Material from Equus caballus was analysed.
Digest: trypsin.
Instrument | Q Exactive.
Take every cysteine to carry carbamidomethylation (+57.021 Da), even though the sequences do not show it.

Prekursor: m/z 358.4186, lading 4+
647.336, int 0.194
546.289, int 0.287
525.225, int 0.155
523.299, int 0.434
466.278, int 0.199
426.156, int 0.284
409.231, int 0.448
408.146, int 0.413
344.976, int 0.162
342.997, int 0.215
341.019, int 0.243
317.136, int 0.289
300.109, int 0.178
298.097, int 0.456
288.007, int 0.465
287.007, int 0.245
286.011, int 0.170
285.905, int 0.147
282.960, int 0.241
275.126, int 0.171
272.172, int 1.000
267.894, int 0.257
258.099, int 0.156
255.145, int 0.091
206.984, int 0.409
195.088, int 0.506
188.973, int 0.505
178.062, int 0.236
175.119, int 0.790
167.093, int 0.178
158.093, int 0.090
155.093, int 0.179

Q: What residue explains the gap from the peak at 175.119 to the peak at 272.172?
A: Subtraction gives 97.053, which matches the residue mass of proline (P) (97.053).

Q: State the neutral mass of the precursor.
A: It comes to 1429.645 Da, via (m/z − 1.00728) × 4.

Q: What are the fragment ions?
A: 175.119 y1, 272.172 y2, 409.231 y3, 546.289 y4, 647.336 y5, 298.097 b2, 426.156 b3, 525.225 b4, 158.093 y1-NH3, 255.145 y2-NH3, 408.146 b3-H2O, 275.126 internal HH

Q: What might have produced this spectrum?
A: HCQVVCTHHPR - high, 99%